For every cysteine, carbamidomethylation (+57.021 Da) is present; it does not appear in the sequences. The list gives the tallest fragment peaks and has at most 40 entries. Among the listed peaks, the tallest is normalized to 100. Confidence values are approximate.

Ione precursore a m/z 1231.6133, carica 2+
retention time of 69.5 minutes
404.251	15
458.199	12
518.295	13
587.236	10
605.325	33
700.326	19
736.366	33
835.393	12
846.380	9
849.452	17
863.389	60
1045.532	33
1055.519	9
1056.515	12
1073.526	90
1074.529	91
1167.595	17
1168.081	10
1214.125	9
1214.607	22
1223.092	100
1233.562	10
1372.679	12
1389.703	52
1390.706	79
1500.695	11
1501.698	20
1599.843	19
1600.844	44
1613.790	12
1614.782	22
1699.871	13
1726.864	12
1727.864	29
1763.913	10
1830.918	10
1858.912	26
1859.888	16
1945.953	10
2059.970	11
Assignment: EGRDELYPIPNSEIIMSNGSLK, probability 99%
Modifications: none; Molecular formula: C106H172N28O37S; Cleavages seen: 10 of 21; Source protein: SusD/RagB family protein (PBR_0284, D8DV05); Location: 514-535; Organism: Segatella baroniae; Order taken from the database: E1-D4, E5-L6, P8-I9, P10-E13, G19-K22
Peak assignments: 404.251 (y4+), 518.295 (y5+), 605.325 (y6+), 736.366 (y7+), 849.452 (y8+), 1389.703 (y13+), 1599.843 (y15+), 458.199 (b4+), 700.326 (b6+), 863.389 (b7+), 1073.526 (b9+), 1500.695 (b13+), 1613.790 (b14+), 1726.864 (b15+), 1372.679 (y13-NH3+), 1055.519 (b9-H2O+), 835.393 (a7+), 1045.532 (a9+), 1223.092 (precursor-NH3++), 1056.515 (b9-H2O+ isotope), 1074.529 (b9+ isotope), 1390.706 (y13+ isotope), 1501.698 (b13+ isotope), 1614.782 (b14+ isotope)

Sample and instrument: The biological material was derived from Segatella baroniae B14. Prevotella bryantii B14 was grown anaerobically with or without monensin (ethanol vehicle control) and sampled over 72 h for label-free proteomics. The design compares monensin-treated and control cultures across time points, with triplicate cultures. The protease used was trypsin. Acquisition details: instrument Q Exactive HF, fragmentation HCD.